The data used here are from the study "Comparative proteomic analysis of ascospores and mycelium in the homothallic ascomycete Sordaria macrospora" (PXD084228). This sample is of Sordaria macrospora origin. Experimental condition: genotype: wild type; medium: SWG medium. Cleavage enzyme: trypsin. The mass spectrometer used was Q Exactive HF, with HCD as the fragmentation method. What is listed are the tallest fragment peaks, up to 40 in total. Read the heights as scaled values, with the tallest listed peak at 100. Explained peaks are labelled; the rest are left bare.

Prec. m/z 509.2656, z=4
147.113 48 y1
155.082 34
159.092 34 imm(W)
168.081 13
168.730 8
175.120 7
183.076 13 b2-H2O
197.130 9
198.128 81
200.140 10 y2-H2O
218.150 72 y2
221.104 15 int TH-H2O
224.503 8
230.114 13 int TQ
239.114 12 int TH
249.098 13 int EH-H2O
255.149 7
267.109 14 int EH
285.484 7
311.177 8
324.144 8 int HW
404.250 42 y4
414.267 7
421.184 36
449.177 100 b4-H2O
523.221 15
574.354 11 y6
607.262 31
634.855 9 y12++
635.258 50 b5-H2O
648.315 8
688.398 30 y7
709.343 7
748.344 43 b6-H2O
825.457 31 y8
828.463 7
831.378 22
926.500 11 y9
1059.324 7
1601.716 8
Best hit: EAEHWLTQLTHNAVSVAK
Confidence: fairly high
Calculated monoisotopic mass: 2033.0330 Da
Bonds covered: 8 of 17
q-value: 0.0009
Source protein: Clustered mitochondria protein homolog (CLU1, A0A8S8ZTN5)
Location: 1107-1124
Measured neutral mass: 2033.033 Da
Order taken from the database: E1-L6, T7-L9, A13-V14, S15-V16